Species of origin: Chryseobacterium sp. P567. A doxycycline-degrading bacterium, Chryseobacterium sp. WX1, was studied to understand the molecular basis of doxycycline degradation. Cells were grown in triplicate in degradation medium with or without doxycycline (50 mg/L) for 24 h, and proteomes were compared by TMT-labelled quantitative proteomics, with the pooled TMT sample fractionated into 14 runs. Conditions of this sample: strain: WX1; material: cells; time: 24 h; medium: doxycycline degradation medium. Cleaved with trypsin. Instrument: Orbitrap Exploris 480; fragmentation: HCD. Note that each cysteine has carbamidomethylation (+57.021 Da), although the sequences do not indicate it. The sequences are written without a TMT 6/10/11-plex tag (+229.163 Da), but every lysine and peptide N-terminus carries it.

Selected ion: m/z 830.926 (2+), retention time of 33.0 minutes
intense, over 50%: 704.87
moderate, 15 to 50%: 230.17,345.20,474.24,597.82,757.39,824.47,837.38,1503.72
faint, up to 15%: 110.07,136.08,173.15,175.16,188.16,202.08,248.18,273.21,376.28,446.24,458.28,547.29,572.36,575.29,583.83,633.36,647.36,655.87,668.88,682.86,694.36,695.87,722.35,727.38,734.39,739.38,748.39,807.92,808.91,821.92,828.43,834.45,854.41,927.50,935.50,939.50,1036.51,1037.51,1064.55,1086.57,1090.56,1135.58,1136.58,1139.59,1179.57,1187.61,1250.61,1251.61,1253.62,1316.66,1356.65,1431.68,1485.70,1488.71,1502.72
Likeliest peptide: DETFDKVDSF
Confidence: 0.99
Mods: only the fixed ones
Molecular formula: C69[13C]8H115N13[15N]2O25
Calculated monoisotopic mass: 1659.8398 Da
Intensity explained: 63%
Bond coverage: 9 of 9
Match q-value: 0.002
Precursor neutral mass: 1659.837 Da
Residues whose order the peaks leave open: none
Annotated peaks: 704.87: b8^2+ | 837.38: b5 | 230.17: cleaved tag | 824.47: y5 | 345.20: b1 | 597.82: b6^2+ | 474.24: b2 | 821.92: prec-H2O^2+ | 647.36: b7^2+ | 748.39: b9^2+ | 575.29: b3 | 1187.61: y8 | 572.36: internal-DKV | 1316.66: y9 | 446.24: a2 | 939.50: y6 | 1086.57: y7 | 722.35: b4 | 547.29: a3 | 739.38: b9-H2O^2+ | 694.36: a4 | 695.87: b8-H2O^2+